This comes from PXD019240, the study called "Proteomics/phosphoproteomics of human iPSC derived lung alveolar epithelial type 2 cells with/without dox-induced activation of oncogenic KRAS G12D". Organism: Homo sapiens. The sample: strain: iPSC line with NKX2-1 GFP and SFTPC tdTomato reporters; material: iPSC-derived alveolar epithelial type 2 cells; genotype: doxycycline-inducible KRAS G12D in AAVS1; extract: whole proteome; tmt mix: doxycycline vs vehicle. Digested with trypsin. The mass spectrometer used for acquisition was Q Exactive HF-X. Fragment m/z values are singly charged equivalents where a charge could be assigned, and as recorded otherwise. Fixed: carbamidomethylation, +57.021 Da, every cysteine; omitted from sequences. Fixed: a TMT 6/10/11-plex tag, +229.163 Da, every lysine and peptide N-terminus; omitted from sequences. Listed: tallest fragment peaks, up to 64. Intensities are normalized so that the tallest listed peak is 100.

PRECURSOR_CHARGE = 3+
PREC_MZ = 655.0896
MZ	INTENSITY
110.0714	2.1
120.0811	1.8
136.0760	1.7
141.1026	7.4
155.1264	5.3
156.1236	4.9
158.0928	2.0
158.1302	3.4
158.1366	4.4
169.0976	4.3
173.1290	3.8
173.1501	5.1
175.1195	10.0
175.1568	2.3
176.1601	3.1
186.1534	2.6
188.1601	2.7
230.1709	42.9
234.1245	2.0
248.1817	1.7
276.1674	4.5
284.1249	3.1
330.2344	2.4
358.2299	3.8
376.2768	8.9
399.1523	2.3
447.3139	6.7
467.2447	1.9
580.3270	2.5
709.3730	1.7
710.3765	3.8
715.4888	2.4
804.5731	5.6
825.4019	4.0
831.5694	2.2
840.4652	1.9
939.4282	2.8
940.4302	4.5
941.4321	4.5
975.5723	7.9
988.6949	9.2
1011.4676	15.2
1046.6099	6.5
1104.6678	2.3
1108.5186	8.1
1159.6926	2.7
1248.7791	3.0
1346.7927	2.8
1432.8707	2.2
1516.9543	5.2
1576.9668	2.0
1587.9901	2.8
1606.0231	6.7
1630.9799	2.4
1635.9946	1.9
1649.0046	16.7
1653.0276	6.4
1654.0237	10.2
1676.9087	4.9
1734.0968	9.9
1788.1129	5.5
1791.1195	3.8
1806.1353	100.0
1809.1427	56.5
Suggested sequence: QKMEAIKAK
ID confidence: confident
Calculated monoisotopic mass: 1962.2471 Da
Mass error: -0.1 ppm
Bond coverage: 7 of 8
Protein: KRR1 small subunit processome component homolog (KRR1, Q13601)
Observed mass: 1962.247 Da
Annotation:
376.2768,y1
447.3139,y2
804.5731,y3
988.6949,y5
1248.7791,y7
358.2299,b1
715.4888,b2
975.5723,b4
1046.6099,b5
1159.6926,b6
1516.9543,b7
1587.9901,b8
330.2344,a1
230.1709,cleaved tag